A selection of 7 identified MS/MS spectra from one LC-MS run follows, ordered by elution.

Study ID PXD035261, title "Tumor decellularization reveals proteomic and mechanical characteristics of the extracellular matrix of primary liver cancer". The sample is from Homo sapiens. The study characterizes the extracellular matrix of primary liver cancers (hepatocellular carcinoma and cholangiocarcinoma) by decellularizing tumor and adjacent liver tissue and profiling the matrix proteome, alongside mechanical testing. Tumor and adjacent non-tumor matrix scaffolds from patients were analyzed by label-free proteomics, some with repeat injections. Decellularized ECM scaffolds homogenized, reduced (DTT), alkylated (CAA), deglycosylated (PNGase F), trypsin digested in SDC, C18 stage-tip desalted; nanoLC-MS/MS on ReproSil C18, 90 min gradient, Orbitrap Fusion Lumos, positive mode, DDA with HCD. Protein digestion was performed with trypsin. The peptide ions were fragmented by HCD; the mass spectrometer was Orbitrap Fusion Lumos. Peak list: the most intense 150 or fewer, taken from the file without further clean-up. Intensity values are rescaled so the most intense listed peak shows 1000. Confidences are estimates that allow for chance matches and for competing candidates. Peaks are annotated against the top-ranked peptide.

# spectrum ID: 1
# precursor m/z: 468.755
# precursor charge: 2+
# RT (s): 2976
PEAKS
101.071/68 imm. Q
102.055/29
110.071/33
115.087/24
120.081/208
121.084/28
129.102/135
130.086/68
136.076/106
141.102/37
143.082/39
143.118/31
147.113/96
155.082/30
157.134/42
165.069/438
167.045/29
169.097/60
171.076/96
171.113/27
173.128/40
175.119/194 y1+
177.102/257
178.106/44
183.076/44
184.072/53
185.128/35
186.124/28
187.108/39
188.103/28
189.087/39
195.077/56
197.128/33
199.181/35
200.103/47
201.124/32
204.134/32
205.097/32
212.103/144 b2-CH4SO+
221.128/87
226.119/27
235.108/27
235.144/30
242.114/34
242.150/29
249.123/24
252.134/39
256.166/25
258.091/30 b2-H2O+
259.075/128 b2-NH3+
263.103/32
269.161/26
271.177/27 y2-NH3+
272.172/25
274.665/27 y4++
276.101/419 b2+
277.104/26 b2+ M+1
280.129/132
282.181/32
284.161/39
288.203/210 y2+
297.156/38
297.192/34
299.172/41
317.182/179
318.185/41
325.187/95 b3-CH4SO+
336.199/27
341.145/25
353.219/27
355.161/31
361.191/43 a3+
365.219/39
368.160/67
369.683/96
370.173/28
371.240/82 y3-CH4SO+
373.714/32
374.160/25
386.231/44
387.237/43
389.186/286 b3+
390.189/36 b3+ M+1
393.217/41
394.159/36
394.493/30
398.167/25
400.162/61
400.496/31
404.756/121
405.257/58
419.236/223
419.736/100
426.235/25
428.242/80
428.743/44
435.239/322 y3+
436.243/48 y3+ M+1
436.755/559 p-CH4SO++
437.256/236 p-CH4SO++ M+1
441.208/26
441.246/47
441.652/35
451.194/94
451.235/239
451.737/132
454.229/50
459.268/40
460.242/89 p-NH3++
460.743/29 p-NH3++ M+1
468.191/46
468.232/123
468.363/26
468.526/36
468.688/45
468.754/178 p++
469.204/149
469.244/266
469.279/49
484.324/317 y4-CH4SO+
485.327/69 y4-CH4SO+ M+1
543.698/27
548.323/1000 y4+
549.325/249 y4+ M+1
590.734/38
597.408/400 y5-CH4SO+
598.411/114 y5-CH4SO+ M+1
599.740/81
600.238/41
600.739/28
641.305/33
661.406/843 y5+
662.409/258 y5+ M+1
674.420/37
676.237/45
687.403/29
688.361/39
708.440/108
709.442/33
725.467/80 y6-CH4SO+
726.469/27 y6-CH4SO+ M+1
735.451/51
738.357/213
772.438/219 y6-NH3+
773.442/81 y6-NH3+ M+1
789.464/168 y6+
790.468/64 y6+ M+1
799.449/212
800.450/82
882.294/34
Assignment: M(+15.99)QILM(+15.99)IR
ID confidence: 99%
PTMs: oxidation on M1 and oxidation on M5
Monoisotopic mass: 935.4932 Da
Share of listed intensity explained: 50%
Residues whose order the peaks leave open: none

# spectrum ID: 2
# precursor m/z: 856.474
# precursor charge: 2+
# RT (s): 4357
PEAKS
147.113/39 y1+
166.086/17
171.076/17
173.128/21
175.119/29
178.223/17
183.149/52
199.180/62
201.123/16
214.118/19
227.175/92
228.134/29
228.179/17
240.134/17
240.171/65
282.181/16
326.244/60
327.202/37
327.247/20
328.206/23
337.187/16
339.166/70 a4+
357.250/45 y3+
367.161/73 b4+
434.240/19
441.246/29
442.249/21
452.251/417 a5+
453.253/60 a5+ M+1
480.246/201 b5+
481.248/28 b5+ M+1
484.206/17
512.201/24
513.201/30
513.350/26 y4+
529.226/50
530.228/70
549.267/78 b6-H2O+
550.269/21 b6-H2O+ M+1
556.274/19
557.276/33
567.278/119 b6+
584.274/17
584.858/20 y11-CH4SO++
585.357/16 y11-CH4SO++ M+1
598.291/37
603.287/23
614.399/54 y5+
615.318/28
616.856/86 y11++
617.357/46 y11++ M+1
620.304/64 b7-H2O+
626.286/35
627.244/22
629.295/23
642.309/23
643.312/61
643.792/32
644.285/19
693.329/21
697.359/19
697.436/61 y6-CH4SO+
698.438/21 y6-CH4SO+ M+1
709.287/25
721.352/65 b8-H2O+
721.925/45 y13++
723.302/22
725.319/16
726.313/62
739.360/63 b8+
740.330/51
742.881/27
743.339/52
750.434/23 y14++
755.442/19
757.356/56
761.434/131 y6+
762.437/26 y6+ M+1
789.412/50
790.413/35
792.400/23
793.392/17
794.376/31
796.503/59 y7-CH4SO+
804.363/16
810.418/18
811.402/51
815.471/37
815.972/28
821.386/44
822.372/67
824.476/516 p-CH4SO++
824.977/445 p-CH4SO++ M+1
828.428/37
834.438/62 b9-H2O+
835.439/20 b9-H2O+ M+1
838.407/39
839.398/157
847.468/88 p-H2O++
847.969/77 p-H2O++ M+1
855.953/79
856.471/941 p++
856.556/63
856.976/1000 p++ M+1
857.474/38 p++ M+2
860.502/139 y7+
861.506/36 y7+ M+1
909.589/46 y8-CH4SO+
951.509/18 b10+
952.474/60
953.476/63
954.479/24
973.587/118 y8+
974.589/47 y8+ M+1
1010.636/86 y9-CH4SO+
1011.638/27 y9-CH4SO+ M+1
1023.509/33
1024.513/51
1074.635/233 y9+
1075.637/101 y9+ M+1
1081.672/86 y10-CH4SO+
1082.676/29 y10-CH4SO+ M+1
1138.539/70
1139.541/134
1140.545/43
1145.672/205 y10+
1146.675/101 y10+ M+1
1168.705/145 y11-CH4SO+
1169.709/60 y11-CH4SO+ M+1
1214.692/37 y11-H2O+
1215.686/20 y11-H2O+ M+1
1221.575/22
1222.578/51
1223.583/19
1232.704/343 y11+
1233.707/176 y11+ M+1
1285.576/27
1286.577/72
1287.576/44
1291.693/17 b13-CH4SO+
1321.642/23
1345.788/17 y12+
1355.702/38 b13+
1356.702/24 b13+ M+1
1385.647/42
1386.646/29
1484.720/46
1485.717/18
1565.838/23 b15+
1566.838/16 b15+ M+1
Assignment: (-17.03)-QTGPISATLVM(+15.99)TRPIK
ID confidence: 99%
PTMs: cyclisation to pyroglutamate on the N-terminus and oxidation on M11
Monoisotopic mass: 1710.9338 Da
Share of listed intensity explained: 69%
Residues whose order the peaks leave open: Q1-T2, P14-I15

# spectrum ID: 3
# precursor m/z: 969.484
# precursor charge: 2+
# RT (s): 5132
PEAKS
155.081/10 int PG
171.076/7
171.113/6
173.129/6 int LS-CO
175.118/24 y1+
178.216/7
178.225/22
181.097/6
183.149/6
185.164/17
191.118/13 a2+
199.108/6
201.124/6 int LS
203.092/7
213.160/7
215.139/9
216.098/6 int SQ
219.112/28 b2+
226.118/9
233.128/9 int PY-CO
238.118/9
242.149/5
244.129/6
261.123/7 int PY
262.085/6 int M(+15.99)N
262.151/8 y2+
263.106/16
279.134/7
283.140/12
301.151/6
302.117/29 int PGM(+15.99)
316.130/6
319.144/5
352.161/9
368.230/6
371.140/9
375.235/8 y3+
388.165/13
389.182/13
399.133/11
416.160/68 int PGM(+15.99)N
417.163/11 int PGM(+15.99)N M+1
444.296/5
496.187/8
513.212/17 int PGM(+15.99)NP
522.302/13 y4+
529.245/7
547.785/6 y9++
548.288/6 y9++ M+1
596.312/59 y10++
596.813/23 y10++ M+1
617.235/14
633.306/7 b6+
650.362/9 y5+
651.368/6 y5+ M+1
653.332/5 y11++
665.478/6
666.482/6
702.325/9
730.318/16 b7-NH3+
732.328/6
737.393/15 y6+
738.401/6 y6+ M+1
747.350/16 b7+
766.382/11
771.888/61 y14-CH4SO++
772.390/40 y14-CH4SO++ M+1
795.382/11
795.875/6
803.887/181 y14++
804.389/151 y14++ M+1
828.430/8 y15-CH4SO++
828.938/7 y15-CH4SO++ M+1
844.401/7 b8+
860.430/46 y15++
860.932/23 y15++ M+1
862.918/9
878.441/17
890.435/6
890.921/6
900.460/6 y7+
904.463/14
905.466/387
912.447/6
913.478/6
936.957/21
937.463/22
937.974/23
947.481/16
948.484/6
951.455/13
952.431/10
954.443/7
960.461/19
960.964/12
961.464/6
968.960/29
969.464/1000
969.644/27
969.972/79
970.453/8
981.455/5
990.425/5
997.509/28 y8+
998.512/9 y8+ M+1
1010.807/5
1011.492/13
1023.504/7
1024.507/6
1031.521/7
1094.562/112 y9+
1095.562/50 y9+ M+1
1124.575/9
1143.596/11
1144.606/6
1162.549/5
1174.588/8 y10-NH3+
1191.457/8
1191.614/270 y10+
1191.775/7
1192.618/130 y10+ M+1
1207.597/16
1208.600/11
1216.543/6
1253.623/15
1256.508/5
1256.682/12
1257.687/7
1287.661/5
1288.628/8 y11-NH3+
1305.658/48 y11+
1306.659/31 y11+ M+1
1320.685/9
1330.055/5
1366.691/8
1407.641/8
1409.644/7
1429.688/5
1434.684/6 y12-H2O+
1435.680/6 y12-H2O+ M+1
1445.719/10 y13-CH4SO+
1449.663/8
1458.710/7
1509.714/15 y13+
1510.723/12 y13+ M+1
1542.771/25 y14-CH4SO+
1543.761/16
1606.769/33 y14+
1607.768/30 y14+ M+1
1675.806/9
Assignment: AFLPGM(+15.99)NPPPYSQFLSR
ID confidence: 99%
PTMs: oxidation on M6
Monoisotopic mass: 1936.9506 Da
Share of listed intensity explained: 44%
Residues whose order the peaks leave open: A1-F2, G5-M6

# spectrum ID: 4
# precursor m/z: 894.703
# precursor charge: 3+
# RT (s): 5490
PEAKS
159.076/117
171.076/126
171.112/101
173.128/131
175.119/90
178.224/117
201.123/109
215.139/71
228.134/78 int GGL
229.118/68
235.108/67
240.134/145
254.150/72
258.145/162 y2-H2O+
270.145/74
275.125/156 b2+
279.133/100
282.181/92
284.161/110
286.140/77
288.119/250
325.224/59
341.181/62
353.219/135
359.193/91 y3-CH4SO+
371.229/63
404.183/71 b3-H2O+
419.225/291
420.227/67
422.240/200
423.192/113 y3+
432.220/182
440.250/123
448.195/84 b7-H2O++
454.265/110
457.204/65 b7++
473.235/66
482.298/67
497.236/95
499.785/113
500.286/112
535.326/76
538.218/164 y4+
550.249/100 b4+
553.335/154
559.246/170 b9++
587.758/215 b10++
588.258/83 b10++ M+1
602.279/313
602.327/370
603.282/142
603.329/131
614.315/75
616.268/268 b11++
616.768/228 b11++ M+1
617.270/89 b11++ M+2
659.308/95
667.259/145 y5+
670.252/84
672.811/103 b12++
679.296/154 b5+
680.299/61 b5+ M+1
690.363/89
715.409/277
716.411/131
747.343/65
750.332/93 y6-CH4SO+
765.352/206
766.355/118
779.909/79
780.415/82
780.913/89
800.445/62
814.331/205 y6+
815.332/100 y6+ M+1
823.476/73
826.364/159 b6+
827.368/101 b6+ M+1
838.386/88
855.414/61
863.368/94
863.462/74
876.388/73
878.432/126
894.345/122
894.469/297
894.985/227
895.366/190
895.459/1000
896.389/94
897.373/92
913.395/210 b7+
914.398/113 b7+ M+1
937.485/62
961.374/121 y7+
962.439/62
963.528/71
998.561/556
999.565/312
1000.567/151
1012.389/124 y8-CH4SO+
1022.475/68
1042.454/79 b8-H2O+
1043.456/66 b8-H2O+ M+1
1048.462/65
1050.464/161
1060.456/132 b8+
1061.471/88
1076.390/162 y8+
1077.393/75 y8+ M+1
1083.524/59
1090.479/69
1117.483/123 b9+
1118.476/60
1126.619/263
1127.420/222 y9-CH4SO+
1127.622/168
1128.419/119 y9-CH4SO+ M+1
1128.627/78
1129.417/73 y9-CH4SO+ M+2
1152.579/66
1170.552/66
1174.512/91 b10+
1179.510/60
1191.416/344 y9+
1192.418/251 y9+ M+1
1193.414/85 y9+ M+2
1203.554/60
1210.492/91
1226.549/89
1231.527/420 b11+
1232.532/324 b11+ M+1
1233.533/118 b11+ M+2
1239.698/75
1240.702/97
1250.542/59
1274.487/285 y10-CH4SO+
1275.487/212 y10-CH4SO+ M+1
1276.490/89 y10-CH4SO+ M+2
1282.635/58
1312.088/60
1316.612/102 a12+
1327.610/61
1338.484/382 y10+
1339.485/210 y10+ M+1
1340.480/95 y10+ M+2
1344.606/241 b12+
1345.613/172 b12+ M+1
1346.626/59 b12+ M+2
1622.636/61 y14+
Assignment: HHFQEFSFGGGLFDDM(+15.99)FEDM(+15.99)EK
ID confidence: 99%
PTMs: oxidation on M16 and oxidation on M20
Monoisotopic mass: 2681.0839 Da
Share of listed intensity explained: 41%
Residues whose order the peaks leave open: F3-Q4, M20-K22

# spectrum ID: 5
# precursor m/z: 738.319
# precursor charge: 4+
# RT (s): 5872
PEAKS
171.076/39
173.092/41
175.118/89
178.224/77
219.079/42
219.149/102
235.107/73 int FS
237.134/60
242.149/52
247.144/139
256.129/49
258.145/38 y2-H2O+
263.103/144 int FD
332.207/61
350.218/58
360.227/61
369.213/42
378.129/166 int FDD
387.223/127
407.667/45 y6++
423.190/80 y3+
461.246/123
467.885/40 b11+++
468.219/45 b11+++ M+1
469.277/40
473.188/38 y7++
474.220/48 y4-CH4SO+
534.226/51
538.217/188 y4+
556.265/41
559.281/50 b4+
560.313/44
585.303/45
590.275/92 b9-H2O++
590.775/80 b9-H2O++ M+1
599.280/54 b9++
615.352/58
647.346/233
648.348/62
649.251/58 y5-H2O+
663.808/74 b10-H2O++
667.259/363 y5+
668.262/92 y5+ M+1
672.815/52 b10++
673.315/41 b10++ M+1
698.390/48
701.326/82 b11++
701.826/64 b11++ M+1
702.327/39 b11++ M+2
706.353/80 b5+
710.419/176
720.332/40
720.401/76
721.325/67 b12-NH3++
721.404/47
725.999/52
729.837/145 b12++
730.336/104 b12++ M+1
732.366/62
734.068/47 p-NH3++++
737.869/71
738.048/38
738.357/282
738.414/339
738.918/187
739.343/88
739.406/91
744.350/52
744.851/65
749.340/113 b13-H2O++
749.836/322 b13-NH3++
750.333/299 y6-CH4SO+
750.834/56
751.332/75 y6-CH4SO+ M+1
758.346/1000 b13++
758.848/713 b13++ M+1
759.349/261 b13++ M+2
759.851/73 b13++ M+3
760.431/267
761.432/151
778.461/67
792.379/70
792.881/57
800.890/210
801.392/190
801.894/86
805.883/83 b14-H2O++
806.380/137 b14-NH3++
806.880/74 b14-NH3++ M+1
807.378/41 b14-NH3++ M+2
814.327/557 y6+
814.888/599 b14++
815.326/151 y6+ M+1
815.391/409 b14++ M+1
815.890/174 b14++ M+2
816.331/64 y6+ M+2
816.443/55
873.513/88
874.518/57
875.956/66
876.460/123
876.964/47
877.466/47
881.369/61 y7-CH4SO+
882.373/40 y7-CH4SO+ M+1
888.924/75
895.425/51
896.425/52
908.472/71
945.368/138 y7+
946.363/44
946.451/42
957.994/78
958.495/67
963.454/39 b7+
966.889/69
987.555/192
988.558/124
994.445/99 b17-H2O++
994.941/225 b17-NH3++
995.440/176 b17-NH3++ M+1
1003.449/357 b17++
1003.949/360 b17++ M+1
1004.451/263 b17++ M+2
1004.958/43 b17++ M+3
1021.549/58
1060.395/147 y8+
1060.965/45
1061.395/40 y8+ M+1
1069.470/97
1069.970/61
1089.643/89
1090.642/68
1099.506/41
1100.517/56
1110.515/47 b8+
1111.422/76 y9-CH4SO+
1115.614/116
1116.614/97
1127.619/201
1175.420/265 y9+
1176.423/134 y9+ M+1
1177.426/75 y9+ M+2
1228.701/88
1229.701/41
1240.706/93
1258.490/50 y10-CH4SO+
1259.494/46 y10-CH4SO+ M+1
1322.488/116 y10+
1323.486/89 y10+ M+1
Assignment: QRHHFQEFSFGGGLFDDMFEDM(+15.99)EK
ID confidence: 99%
PTMs: oxidation on M22
Monoisotopic mass: 2949.2487 Da
Share of listed intensity explained: 60%
Residues whose order the peaks leave open: Q1-H4, Q6-E7, M22-K24

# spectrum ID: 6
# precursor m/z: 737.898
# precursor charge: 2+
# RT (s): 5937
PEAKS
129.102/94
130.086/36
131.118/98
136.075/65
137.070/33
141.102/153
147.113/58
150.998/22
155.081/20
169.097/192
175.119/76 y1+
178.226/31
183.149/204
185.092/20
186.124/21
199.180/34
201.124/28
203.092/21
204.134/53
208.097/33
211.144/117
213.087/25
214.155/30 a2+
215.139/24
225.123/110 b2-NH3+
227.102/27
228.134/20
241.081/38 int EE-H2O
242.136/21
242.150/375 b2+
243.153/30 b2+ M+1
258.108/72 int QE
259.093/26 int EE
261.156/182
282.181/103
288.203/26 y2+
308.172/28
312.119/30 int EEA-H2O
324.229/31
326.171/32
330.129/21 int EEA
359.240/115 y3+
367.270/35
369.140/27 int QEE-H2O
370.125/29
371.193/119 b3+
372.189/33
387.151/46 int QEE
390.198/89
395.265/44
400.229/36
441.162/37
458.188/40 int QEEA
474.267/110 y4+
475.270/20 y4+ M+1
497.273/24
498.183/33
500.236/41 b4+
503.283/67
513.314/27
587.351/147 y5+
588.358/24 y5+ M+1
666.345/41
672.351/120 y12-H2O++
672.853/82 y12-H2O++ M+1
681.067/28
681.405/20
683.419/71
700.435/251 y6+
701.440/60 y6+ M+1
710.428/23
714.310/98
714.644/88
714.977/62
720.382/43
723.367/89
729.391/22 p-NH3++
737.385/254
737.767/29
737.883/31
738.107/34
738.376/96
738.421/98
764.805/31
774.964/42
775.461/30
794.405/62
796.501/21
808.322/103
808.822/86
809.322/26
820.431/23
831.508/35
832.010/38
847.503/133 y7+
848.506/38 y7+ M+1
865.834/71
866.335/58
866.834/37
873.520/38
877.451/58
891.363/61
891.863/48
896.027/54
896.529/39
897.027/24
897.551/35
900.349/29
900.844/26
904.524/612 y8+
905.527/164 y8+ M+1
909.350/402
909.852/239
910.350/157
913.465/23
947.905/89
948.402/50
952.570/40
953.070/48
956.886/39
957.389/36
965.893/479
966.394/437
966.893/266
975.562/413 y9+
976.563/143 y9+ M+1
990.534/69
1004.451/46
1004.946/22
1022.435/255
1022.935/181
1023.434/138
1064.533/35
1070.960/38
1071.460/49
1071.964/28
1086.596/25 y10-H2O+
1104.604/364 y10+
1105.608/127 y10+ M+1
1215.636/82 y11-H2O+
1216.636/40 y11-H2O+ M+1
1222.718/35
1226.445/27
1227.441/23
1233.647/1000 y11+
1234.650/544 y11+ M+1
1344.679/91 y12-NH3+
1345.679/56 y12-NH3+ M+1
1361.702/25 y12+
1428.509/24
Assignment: IQEEAGFLIDALR
ID confidence: 99%
PTMs: none
Monoisotopic mass: 1473.7827 Da
Share of listed intensity explained: 43%
Residues whose order the peaks leave open: none

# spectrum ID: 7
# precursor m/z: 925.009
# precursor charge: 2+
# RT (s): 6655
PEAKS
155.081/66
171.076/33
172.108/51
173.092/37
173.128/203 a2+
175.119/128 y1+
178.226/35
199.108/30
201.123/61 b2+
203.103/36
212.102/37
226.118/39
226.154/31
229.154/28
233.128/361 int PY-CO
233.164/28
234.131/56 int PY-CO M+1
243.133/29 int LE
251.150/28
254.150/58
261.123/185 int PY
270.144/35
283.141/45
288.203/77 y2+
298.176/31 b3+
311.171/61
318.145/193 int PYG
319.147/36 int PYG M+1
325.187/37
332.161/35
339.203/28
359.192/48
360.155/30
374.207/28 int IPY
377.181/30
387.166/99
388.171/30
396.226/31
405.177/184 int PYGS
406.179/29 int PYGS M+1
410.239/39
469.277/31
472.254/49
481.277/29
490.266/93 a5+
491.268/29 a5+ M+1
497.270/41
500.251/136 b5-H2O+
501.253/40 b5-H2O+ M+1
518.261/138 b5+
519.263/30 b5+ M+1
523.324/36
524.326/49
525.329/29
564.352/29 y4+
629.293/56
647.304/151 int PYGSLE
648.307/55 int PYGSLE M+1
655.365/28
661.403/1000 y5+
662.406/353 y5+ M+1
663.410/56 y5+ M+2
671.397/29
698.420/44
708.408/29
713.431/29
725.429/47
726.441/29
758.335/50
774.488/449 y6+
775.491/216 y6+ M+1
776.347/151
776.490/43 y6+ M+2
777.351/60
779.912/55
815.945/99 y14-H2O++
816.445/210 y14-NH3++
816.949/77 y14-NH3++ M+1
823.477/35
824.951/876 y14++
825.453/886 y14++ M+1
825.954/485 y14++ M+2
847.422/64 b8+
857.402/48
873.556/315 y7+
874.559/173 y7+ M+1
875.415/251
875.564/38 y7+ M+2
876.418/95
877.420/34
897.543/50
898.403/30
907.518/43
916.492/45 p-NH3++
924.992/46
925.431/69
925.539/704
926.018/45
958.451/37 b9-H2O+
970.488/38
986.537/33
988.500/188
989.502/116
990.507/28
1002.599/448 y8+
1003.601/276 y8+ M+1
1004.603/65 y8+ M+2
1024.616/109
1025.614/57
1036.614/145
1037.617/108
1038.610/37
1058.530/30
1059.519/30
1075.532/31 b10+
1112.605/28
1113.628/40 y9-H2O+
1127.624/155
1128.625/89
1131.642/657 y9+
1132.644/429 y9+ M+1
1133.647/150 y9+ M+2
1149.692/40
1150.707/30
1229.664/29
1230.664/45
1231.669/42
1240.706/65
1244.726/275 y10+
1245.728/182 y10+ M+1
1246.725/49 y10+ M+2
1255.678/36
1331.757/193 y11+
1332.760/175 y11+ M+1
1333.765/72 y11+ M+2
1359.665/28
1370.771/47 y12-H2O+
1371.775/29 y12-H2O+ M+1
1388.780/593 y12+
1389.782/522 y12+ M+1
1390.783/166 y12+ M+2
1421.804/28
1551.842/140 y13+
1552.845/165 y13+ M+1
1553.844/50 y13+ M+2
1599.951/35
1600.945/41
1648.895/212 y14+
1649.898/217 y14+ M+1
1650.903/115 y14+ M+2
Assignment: SIPYGSLEEVIPYLIR
ID confidence: 99%
PTMs: none
Monoisotopic mass: 1848.0033 Da
Share of listed intensity explained: 72%
Residues whose order the peaks leave open: S1-I2, Y13-L14